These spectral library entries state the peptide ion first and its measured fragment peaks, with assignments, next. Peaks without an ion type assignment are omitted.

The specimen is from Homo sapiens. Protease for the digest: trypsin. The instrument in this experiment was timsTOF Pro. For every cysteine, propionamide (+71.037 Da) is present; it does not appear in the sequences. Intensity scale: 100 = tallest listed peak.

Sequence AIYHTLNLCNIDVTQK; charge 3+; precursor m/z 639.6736
376.220 -> I=26 y3
475.286 -> I=34 y4
485.252 -> I=19 b4
496.253 -> I=13 y8++
515.268 -> I=11 internal-LNLC
586.292 -> I=13 b5
590.315 -> I=52 y5
681.369 -> I=15 b6-H2O
703.407 -> I=39 y6
813.429 -> I=51 b7
817.439 -> I=74 y7
926.512 -> I=100 b8
991.497 -> I=19 y8
How sure: 0.99

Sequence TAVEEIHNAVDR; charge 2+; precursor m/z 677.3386
358.161 -> I=18 internal-VEE
389.221 -> I=17 y3
530.243 -> I=28 b5
541.773 -> I=25 y9++
574.296 -> I=60 y5
591.308 -> I=16 y10++
591.804 -> I=16 y10++ M+1
643.329 -> I=16 b6
668.836 -> I=26 precursor-NH3++
694.338 -> I=44 y6-NH3
711.355 -> I=100 y6
824.438 -> I=22 y7
953.494 -> I=14 y8
1082.514 -> I=28 y9
How sure: 0.99